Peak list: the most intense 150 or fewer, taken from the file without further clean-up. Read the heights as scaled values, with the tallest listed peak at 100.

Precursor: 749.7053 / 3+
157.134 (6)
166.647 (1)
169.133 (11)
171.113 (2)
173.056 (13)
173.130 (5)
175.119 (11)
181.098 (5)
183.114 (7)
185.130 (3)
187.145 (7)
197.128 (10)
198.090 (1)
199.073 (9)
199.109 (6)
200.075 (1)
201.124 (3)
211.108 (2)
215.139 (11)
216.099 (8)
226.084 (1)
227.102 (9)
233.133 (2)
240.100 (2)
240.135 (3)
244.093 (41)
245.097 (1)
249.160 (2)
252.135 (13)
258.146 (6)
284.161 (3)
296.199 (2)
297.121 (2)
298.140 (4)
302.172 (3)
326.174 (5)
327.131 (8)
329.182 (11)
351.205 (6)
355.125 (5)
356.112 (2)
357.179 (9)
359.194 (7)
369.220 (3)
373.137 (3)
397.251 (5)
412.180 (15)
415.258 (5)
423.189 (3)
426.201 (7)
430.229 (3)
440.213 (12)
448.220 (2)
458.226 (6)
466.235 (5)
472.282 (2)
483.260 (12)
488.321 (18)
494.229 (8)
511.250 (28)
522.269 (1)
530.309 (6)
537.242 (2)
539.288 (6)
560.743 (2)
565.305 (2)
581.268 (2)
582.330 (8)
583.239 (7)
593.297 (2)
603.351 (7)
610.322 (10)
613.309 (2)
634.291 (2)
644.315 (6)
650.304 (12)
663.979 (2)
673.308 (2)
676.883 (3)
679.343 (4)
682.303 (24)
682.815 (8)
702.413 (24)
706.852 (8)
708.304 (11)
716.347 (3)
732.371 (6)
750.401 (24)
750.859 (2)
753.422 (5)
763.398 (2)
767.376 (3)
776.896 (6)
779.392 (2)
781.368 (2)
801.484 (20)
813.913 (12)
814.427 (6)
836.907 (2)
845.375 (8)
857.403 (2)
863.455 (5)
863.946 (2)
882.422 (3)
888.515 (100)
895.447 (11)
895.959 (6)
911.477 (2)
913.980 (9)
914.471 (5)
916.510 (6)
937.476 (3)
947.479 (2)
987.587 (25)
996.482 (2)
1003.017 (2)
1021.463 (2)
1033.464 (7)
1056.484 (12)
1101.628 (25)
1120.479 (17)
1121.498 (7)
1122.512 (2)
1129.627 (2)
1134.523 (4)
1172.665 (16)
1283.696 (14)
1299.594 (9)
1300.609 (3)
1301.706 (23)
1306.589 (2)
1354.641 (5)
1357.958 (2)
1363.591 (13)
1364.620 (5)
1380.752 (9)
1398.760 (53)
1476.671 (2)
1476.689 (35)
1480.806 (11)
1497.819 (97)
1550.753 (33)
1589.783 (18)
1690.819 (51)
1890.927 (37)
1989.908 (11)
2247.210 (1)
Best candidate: N[+0.9840]GAITVTLLGSVSSTHGNSM[+15.9949]GAR 95%
PTMs: deamidation on N1 and oxidation on M20
Chemical formula: C91H155N29O35S
Monoisotopic mass: 2246.0961 Da
Cleavages seen: 16 of 22
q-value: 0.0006
Taxon: Sordaria macrospora
Neutral mass: 2246.094 Da
Stretches of unproven order: N1-G2, S11-V12, G17-N18, S19-A22
Fragment annotation:
175.119  y1
537.242  y5
708.304  y7
845.375  y8
423.189  y8^2
1033.464  y10
1120.479  y11
560.743  y11^2
1306.589  y13
1363.591  y14
682.303  y14^2
1476.689  y15
1589.783  y16
1690.819  y17
895.447  y18^2
1890.927  y19
173.056  b2
244.093  b3
357.179  b4
458.226  b5
1301.706  b14
644.315  y7-CH4SO
781.368  y8-CH4SO
882.422  y9-CH4SO
1056.484  y11-CH4SO
650.304  y14-CH4SO^2
673.308  y14-H2O^2
836.907  y17-H2O^2
226.084  b3-H2O
440.213  b5-H2O
539.288  b6-H2O
753.422  b8-H2O
1283.696  b14-H2O
216.099  a3
329.182  a4
430.229  a5
240.135  internal LGS-H2O
258.146  internal LGS
284.161  internal TVT-H2O
302.172  internal TVT
415.258  internal ITVT
245.097  b3 M+1

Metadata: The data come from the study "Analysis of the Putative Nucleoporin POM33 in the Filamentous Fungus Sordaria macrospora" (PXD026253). The sample analysed here came from Sordaria macrospora. Recorded for this sample: material: mycelium; medium: biomalt maize medium (BMM), liquid; time: 3 days growth; extract: anti-TagRFP-T pulldown, in-gel tryptic digest. Proteins were proteolysed with trypsin. Acquisition instrument: Q Exactive HF. Peaks come from MaxQuant's processed lists, in which most multiply charged fragments are given as 1+.